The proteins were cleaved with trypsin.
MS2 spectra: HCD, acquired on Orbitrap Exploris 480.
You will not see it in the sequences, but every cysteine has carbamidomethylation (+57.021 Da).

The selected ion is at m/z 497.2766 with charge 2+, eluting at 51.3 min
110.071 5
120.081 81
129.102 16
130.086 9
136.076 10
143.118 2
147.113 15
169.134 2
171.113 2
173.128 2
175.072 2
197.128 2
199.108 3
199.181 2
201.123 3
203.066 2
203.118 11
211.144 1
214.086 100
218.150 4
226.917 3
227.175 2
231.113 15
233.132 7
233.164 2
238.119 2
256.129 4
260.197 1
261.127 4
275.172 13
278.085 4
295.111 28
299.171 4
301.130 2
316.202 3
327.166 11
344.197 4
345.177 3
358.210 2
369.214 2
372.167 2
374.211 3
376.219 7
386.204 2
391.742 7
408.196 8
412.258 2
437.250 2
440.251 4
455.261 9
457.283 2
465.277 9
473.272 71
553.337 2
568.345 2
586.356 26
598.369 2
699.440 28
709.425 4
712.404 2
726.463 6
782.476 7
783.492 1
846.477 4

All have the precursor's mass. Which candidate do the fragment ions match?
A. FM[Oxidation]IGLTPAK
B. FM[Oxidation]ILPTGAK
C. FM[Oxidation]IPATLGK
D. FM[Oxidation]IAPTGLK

(B)
Matched fragment ions of the b and y series: 7 for A, 10 for B, 6 for C and 7 for D.

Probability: 99%
Labelled peaks: {"Imm-F": 120.081, "y5+": 473.272, "b2+": 295.111, "y7+": 699.440, "y6+": 586.356, "y1-H2O+": 129.102, "y1+": 147.113, "b2-CH4SO+": 231.113, "y3+": 275.172, "internal PTGA": 327.166, "y1-NH3+": 130.086, "p-CH4SO++": 465.277, "y5-H2O+": 455.261, "b3+": 408.196, "y8-CH4SO+": 782.476, "y4+": 376.219, "internal M[Oxidation]I-CO": 233.132, "internal M[Oxidation]I": 261.127, "y2+": 218.150, "y8+": 846.477, "internal PTG": 256.129, "b3-CH4SO+": 344.197, "internal PT": 199.108, "internal M[Oxidation]IL": 374.211, "y2-NH3+": 201.123, "y6-H2O+": 568.345, "internal PTG-H2O": 238.119, "internal IL-CO": 199.181, "internal PT-CO": 171.113, "y4-H2O+": 358.210, "internal IL": 227.175, "b4-CH4SO+": 457.283, "b7-CH4SO+": 712.404, "internal LPTG": 369.214, "internal LP": 211.144}